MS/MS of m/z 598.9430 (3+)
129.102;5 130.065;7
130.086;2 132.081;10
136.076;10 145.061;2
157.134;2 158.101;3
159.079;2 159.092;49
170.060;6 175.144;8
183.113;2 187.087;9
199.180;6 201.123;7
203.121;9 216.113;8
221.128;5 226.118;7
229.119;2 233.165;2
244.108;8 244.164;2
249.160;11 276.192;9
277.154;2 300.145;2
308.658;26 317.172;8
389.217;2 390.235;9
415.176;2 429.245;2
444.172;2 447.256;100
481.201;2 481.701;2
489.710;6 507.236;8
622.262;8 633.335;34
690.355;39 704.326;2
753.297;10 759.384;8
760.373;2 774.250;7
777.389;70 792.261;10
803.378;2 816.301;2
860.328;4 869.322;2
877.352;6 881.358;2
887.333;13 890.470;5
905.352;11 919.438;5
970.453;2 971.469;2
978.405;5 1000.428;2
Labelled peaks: {"507.236": "y5", "622.262": "y6 +D", "753.297": "y7 +M", "881.358": "y8 +Q", "978.405": "y9 +P", "489.710": "y9^2+", "389.217": "b3 +IFQ", "704.326": "b6 +AED", "481.201": "y9-17^2+", "233.165": "a2", "481.701": "y9-17^2+ M+1"}
Likeliest peptide: IFQAEDIPQMDSGMGR - 90%
PTMs: none
Molecular formula: C75H119N21O26S2
Precursor mass error: -0.3 ppm
Matched intensity: 8%
Backbone bonds with an ion: 7 of 15
Residues the ladder does not order: I1-Q3, A4-D6, S12-R16

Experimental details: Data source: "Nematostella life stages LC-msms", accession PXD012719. Source species: Nematostella vectensis. The protease here was trypsin. Note that the data were acquired on Q Exactive with HCD fragmentation.